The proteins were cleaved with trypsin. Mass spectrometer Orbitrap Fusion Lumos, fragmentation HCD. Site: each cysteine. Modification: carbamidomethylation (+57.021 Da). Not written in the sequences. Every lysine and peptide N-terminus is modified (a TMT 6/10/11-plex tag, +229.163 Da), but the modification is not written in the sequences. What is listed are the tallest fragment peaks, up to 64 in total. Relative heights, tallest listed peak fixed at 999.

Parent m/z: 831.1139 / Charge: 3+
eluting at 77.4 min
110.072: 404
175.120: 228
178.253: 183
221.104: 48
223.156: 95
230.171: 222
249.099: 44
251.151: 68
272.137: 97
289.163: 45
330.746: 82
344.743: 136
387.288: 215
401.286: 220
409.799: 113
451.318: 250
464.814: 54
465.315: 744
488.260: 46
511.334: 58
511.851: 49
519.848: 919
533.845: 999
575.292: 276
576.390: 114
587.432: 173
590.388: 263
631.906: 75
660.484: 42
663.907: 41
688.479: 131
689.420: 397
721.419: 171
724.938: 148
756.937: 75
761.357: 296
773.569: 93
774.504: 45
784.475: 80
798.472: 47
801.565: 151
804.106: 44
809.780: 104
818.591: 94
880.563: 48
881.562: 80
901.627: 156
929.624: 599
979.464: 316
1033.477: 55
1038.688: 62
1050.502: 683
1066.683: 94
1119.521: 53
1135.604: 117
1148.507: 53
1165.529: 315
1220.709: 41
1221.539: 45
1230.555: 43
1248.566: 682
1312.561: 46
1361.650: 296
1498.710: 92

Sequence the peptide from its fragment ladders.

Since the precursor at m/z 831.1139 has charge 3+, its neutral mass is 2490.320 Da.

Reading the y ions from the C-terminus, with water plus a proton (19.018) as the start:
y1 175.120: +156.102 = R
y2 289.163: +114.043 = N
y4 488.260: +199.097 = tentatively A + Q, order unknown
y5 575.292: +87.032 = S
y? 761.357: +186.065 = tentatively W, or A + D, or E + G, order unknown
y? 979.464: +218.107 = tentatively A + F, order unknown
y? 1050.502: +71.038 = A
y? 1165.529: +115.027 = D
y? 1312.561: +147.032 = M(+15.99)
From: last y ion; to: whole peptide (MH+); difference: 1178.77 = an unresolved gap

Starting from a proton (1.007), the b series reads from the N-terminus:
b1 587.432: +586.425 = K(+229.16) with the terminal +229.16
b2 688.479: +101.047 = T
b3 801.565: +113.086 = L/I
b4 929.624: +128.059 = Q
b5 1066.683: +137.059 = H

Across the two ladders, b 1066.683 to the complement of y 1312.561: 113.09 = L/I

That gives KTLQHLM[Oxidation]DA[218.107 Da][186.065 Da]S[199.097 Da]NR; these steps do not settle the rest. L stands for leucine or isoleucine, which have the same mass.

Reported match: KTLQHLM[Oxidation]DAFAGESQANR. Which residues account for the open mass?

218.107 = FA (calculated 218.106)
186.065 = GE (calculated 186.064)
199.097 = QA (calculated 199.096)
Total: 2490.305 Da calculated, 2490.320 Da from the precursor.

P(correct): 99%
Explained peaks: 175.120 = y1, 289.163 = y2, 488.260 = y4, 575.292 = y5, 761.357 = y7, 979.464 = y9, 1050.502 = y10, 1165.529 = y11, 1312.561 = y12, 587.432 = b1, 688.479 = b2, 344.743 = b2^2, 801.565 = b3, 401.286 = b3^2, 929.624 = b4, 465.315 = b4^2, 1066.683 = b5, 533.845 = b5^2, 590.388 = b6^2, 663.907 = b7^2, 721.419 = b8^2, 756.937 = b9^2, 272.137 = y2-17, 1033.477 = y10-17, 1148.507 = y11-17, 1248.566 = y12-64, 1361.650 = y13-64, 1498.710 = y14-64, 660.484 = a2, 773.569 = a3, 901.627 = a4, 1038.688 = a5, 809.780 = prec-64^3, 223.156 = internal HL-28, 251.151 = internal HL, 110.072 = imm. H, 230.171 = intact tag